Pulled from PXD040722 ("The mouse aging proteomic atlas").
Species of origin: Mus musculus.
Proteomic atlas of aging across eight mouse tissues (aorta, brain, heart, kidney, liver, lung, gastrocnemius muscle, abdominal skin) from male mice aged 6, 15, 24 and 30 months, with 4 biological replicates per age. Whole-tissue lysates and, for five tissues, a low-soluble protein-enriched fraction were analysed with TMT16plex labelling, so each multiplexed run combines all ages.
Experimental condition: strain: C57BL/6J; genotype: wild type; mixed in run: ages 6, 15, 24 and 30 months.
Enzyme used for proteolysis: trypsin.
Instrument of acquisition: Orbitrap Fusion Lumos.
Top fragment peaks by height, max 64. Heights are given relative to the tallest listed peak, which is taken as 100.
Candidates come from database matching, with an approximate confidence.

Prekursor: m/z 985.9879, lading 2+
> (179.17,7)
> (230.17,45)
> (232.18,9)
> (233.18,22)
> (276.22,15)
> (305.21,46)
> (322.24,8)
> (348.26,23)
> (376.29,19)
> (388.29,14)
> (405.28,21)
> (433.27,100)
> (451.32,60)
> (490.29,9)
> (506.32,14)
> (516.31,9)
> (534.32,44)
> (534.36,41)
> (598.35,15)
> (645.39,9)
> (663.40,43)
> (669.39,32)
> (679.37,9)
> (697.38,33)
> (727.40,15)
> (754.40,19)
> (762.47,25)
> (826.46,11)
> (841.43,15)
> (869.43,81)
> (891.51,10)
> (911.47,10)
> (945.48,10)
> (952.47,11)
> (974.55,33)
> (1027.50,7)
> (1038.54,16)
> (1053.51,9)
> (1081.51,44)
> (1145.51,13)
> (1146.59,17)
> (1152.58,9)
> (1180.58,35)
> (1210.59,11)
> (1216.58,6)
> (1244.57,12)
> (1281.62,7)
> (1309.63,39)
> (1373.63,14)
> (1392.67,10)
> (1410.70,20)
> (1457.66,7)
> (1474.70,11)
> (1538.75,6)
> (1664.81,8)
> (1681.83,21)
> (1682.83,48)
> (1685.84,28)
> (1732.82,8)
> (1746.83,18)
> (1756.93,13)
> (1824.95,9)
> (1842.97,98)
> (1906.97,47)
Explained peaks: y1 = 451.32; y2 = 598.35; y3 = 727.40; y4 = 826.46; b1 = 433.27; b2 = 534.32; b3 = 697.38; b4 = 754.40; b5 = 869.43; b7 = 1145.51; b8 = 1244.57; b9 = 1373.63; y2-CH4SO = 534.36; y3-CH4SO = 663.40; y4-CH4SO = 762.47; y5-CH4SO = 891.51; y6-CH4SO = 1038.54; y8-CH4SO = 1210.59; y10-CH4SO = 1474.70; b2-H2O = 516.31; b3-H2O = 679.37; b6-CH4SO = 952.47; b7-CH4SO = 1081.51; b8-CH4SO = 1180.58; a1 = 405.28; a2 = 506.32; a3 = 669.39; a5 = 841.43; a8 = 1216.58; tag ion = 305.21
Candidates: {"(+304.21)-QTYGDM(+15.99)EVEM(+15.99)K(+304.21)": "very high"}
Residues whose order the peaks leave open: M6-E7